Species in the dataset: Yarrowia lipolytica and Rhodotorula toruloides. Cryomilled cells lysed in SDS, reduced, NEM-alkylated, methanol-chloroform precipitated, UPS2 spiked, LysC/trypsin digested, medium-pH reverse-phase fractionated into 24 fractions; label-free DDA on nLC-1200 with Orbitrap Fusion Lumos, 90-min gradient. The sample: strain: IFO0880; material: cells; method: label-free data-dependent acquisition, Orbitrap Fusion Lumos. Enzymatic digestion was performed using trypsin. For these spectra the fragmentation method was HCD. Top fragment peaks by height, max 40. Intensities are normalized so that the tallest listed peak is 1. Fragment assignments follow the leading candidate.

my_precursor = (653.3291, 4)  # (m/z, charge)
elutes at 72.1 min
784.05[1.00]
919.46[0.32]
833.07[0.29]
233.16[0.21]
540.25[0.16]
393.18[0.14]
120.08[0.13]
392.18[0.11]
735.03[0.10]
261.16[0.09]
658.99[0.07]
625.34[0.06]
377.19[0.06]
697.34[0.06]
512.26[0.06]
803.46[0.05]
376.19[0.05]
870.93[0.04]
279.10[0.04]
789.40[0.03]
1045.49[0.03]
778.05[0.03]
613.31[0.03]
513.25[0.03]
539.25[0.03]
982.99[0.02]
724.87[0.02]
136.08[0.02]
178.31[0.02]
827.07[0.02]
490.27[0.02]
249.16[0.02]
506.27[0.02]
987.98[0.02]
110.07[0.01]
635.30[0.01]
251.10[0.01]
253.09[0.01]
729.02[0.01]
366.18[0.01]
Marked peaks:
y(12)++: 724.87
y(13)++: 789.40
y(14)++: 870.93
y(15)++: 919.46
y(15)+++: 613.31
y(16)++: 987.98
y(16)+++: 658.99
y(17)++: 1045.49
y(17)+++: 697.34
y(18)+++: 735.03
y(19)+++: 784.05
y(20)+++: 833.07
b(2): 261.16
b(16)++: 982.99
a(2): 233.16
internal DH: 253.09
internal LDH: 366.18
internal FLD: 376.19
internal FLDH: 513.25
immonium H: 110.07
immonium F: 120.08
immonium Y: 136.08
Call: LFFLDHPYEAYRPTTLVENER [99%]
Mods: none
Chemical formula: C121H176N30O35
Backbone bonds with an ion: 10 of 20
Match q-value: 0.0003